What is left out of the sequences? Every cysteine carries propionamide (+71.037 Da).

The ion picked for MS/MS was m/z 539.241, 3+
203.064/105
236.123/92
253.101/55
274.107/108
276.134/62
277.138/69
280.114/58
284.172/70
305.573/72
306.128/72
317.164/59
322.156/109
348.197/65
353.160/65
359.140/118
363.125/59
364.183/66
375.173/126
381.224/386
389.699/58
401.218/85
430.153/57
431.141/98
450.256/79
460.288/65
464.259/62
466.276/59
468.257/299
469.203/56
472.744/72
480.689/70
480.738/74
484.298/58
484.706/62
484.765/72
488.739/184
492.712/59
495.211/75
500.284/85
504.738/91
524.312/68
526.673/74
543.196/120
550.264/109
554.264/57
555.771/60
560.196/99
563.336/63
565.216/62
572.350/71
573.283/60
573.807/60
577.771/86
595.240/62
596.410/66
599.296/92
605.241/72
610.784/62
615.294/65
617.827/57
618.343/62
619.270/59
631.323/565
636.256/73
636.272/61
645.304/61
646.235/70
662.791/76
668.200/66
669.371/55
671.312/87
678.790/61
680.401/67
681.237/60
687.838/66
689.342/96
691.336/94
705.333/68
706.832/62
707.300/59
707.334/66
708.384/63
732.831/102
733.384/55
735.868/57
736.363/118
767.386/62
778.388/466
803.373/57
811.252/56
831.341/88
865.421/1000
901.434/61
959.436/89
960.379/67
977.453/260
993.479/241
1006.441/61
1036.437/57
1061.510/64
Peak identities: 203.064 b2, 274.107 b3, 284.172 y2, 381.224 y3, 389.699 y6 2+, 468.257 y4, 631.323 y5, 707.334 y12 2+, 778.388 y6, 865.421 y7, 993.479 y8
ID: DSADSFQSFYSPHK
How sure: 99%
Modified residues: none
Matched intensity: 33%
Backbone bonds with an ion: 9 of 13
Measured neutral mass: 1614.701 Da
Termini: one end was not made by the enzyme
Order taken from the database: D1-S2, D4-F6, H13-K14

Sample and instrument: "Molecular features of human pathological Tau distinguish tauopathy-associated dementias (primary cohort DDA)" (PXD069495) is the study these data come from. Origin (species): Homo sapiens. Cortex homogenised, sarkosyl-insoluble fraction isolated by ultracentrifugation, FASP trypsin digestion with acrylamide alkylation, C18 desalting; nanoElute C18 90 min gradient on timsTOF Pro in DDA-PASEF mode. Conditions of this sample: material: cerebral cortex; clinical group: Alzheimer disease; extract: sarkosyl-insoluble fraction. Protease used: trypsin. The spectra were recorded on timsTOF Pro.